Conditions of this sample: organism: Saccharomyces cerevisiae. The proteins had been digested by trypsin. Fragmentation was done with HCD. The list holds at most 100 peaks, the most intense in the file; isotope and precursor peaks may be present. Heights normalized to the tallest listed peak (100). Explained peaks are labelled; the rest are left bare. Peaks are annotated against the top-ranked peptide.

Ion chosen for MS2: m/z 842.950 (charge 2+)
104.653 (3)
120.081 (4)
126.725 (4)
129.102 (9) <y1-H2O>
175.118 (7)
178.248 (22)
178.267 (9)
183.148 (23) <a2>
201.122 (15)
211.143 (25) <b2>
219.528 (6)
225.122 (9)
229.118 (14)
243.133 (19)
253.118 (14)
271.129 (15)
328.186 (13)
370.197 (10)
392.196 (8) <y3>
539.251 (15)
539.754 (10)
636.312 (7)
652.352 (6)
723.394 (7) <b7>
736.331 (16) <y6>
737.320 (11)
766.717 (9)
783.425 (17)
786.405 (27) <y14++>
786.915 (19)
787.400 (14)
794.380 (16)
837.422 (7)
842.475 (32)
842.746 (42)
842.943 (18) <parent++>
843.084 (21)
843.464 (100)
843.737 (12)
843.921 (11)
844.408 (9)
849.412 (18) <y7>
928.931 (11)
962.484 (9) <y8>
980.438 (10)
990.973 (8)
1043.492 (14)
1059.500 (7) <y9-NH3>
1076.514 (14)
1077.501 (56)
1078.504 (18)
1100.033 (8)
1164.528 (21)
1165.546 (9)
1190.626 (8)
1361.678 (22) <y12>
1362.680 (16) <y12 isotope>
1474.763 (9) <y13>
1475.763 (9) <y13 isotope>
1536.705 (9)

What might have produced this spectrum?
{"IPIGDLNIITQDNMK": "confident"}

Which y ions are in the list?
y3, y6, y7, y8, y12, y13 and y14.

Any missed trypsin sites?
Missed sites: 0.